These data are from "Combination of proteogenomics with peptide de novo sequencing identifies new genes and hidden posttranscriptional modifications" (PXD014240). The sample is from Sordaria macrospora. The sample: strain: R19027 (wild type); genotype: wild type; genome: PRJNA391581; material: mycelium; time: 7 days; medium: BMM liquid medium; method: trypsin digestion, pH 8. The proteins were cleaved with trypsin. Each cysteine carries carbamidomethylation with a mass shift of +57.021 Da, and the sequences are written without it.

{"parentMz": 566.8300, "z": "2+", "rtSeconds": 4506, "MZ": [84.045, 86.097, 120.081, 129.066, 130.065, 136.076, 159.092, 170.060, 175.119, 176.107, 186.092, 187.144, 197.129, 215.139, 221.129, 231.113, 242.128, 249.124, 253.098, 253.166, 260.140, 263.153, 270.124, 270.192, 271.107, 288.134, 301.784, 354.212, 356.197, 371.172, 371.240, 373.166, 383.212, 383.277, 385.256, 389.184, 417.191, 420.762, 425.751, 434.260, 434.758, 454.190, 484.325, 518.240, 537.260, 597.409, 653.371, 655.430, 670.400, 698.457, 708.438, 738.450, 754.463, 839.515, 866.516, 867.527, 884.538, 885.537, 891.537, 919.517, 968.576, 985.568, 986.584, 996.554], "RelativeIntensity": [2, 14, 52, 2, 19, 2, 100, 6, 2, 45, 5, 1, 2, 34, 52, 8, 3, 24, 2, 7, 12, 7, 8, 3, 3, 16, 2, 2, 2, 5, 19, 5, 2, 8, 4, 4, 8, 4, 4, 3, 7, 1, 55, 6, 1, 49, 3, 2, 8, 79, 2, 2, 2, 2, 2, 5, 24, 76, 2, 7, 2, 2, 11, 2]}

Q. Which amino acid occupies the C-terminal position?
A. Valine (V).

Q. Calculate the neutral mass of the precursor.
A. 1131.645 Da. Working: subtract the proton mass 1.00728 from the m/z, then multiply by 2.

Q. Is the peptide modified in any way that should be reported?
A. The answer is no.

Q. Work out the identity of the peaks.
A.
y2 +PV 215.139
y3 +R 371.240
y4 +L 484.325
y5 +I 597.409
y6 +T 698.457
y7 +W 884.538
b2 +FT 249.124
y2-H2O 197.129
y3-NH3 354.212
y7-NH3^2+ 434.260
b2-H2O 231.113
b3-H2O 417.191
b4-H2O 518.240
a2 221.129
TW-CO internal 260.140
TW-H2O internal 270.124
LR internal 270.192
TW internal 288.134
TWT-H2O internal 371.172
ILR internal 383.277
TWT internal 389.184
immonium L/I 86.097
immonium F 120.081
immonium W 159.092

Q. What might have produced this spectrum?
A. FTWTILRPV
ID confidence: 99%

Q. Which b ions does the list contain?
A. b2.